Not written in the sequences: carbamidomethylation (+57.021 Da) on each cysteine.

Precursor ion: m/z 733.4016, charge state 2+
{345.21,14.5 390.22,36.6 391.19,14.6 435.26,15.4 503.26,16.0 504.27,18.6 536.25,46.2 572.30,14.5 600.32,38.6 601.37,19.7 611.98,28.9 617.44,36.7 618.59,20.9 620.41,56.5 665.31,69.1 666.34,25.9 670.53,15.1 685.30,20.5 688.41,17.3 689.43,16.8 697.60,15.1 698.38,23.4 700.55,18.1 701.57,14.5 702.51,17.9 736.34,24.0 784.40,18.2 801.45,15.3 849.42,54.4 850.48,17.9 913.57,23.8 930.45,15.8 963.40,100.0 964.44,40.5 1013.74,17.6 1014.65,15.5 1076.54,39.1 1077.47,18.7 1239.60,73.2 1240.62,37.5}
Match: IIYLNLAETNSSK
Posterior probability: 0.99
Molecular formula: C65H108N16O22
Matched intensity: 73%
Cleavages seen: 8 of 12
Precursor neutral mass: 1464.789 Da
What each peak is:
b3	390.22
y4	435.26
b4	503.26
y5	536.25
b5-NH3	600.32
b5-NH3+i	601.37
b5	617.44
y11²⁺	620.41
y6	665.31
y6+i	666.34
y7	736.34
b7-NH3	784.40
b7	801.45
y8	849.42
y8+i	850.48
b8-NH3	913.57
b8	930.45
y9	963.40
y9+i	964.44
y10	1076.54
y10+i	1077.47
y11	1239.60
y11+i	1240.62

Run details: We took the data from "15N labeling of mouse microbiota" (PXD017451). The sample: organism: Mus musculus gut microbiota; material: stool; treatment: 15N-labelled diet; mixture: labelled sample plus unlabelled day 0 reference. The proteins had been digested by trypsin. Note that the data were acquired on LTQ Orbitrap Elite with CID fragmentation. MS2 resolution: low (0.5 m/z tolerance).